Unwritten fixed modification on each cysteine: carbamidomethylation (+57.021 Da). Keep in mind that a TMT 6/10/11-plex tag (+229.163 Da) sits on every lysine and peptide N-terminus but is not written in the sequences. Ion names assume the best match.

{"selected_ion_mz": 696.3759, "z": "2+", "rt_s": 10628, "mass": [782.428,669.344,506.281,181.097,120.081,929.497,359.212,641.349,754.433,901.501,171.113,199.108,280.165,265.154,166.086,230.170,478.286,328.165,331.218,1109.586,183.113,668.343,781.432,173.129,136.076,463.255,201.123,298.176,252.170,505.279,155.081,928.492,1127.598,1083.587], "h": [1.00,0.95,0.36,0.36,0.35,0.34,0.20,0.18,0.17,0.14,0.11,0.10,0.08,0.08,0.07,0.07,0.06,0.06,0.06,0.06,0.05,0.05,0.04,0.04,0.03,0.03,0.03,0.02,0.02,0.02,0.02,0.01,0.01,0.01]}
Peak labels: 166.086: y1 +F, 265.154: y2 +V, 463.255: y4 +PT, 359.212: b1 +E, 506.281: b2 +F, 669.344: b3 +Y, 782.428: b4 +L, 929.497: b5 +F, 1127.598: b7 +PT, 1109.586: b7-18, 331.218: a1, 478.286: a2, 641.349: a3, 754.433: a4, 901.501: a5, 171.113: PT-28 internal, 173.129: TV-28 internal, 181.097: PT-18 internal, 183.113: TV-18 internal, 199.108: PT internal, 201.123: TV internal, 280.165: PTV-18 internal, 298.176: PTV internal, 120.081: immonium F, 136.076: immonium Y, 230.170: tag ion
Assignment: EFYLFPTVF
Posterior probability: 0.99
Modified residues: only the fixed ones
Theoretical neutral mass: 1390.7376 Da
Precursor mass error: -0.2 ppm
Backbone bonds with an ion: 7 of 8
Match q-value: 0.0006
Taxon: Homo sapiens

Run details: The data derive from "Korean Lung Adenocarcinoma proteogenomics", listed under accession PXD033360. Material from Homo sapiens was analysed. Recorded for this sample: material: lung tissue; clinical group: never-smoker lung adenocarcinoma without EGFR or ALK alteration; extract: tryptic peptides, high-pH reversed-phase fraction, global proteome; fraction: 12. Enzymatic digestion was performed using trypsin. Recorded with HCD fragmentation (instrument: Q Exactive).